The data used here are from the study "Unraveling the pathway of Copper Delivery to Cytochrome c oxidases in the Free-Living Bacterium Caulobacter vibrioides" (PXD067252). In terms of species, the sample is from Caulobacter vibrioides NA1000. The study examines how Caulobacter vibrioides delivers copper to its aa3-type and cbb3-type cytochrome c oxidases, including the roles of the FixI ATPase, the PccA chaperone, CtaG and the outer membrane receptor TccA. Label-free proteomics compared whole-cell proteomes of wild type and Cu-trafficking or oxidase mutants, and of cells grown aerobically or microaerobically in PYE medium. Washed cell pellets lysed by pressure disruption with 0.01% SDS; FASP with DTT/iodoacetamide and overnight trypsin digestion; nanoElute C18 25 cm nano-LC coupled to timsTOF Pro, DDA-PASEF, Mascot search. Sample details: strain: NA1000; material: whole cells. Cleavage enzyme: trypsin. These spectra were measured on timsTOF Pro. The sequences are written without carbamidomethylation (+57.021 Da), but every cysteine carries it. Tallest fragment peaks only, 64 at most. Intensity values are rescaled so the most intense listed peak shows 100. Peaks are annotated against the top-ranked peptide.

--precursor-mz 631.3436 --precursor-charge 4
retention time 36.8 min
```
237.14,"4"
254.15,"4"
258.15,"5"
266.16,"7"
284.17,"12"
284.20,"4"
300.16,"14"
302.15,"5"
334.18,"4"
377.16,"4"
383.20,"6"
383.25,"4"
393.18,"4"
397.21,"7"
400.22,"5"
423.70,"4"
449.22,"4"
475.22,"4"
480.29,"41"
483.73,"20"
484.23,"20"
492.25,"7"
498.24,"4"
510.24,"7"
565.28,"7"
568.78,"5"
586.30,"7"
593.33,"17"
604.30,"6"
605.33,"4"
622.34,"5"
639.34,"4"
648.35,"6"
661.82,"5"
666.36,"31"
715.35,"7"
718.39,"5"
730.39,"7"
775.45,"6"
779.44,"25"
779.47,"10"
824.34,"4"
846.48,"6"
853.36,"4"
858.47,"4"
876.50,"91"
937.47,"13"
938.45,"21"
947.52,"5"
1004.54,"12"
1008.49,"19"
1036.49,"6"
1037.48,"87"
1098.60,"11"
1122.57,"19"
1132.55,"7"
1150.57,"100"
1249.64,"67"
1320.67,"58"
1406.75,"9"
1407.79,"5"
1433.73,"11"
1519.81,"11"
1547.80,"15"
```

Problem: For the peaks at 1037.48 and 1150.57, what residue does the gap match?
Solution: The gap comes to 113.09. The residue that fits is leucine or isoleucine (L/I), residue mass 113.08.

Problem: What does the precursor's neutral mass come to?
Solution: Mass (neutral) 2521.345 Da, computed as (m/z − 1.00728) × 4.

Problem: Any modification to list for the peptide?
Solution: The answer is no.

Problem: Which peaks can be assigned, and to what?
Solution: 284.17 [y2 +HK], 383.25 [y3 +V], 480.29 [y4 +P], 666.36 [y6 +AD], 779.44 [y7 +L], 876.50 [y8 +P], 586.30 [b5], 715.35 [b6 +E], 483.73 [b9²⁺ +GGH], 1037.48 [b10 +A], 1150.57 [b11 +I], 1249.64 [b12 +V], 1320.67 [b13 +A], 1547.80 [b15 +LN], 648.35 [y6-H2O], 510.24 [b10-H2O²⁺], 1132.55 [b11-H2O], 1122.57 [a11], 1519.81 [a15], 237.14 [internal VH], 284.20 [internal AIV], 300.16 [internal LAD], 593.33 [internal PLADPV], 484.23 [b9²⁺ iso1]

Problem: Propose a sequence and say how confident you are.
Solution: LTAYHEGGHAIVALNVPLADPVHK
P(correct): 99%
Probable co-eluting peptide: SGLGTAAVIVMDK [z=2] - 258.15 [b3], 393.18 [y3], 492.25 [y4], 605.33 [y5], 846.48 [y8], 947.52 [y9]